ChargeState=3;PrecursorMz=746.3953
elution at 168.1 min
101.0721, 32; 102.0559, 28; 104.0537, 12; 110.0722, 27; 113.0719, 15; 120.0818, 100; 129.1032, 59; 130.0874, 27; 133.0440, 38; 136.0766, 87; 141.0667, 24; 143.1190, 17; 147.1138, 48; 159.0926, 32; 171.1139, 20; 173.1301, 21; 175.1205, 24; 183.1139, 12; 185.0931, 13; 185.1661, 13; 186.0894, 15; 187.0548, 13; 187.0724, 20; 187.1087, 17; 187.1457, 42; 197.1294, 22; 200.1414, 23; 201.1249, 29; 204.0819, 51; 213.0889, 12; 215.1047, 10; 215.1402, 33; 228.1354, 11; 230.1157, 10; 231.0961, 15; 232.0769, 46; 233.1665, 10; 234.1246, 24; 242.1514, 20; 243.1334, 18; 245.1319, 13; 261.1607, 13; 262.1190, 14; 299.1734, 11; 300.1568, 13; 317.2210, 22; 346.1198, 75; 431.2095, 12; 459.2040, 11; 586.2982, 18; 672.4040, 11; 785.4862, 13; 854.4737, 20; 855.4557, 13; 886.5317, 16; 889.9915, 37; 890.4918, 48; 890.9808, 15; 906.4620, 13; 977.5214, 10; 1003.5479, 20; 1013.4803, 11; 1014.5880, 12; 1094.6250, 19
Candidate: C[+57.0215]ANIAGLTETGLQTLQNLGIK plus a sodium ion in place of a proton (+21.982 Da), site not determined [0.90]
Source protein: Tyrosine specific protein phosphatases domain-containing protein (CAALFM_C500750CA, A0A1D8PN11); Position in protein: 391-411; Taxon: Candida albicans; Neutral mass: 2236.164 Da
Assigned peaks: 101.0721 is imm(Q) | 129.1032 is y1-H2O | 130.0874 is y1-NH3 | 133.0440 is a1 | 147.1138 is y1 | 204.0819 is a2 | 232.0769 is b2 | 242.1514 is IAG internal | 299.1734 is ANI internal | 317.2210 is y3 | 346.1198 is b3 | 431.2095 is a4 | 459.2040 is b4 | 672.4040 is y6 | 785.4862 is y7 | 854.4737 is y16++ | 886.5317 is y8 | 889.9915 is y17++ | 890.4918 is y17++ iso1 | 1003.5479 is y19++ | 1014.5880 is y9

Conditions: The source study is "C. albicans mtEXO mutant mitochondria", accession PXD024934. Sample from Candida albicans. Recorded for this sample: material: isolated mitochondria; extract: FASP trypsin digest. The proteins underwent trypsin digestion. Fragment spectra were generated by HCD and measured on LTQ Orbitrap Elite.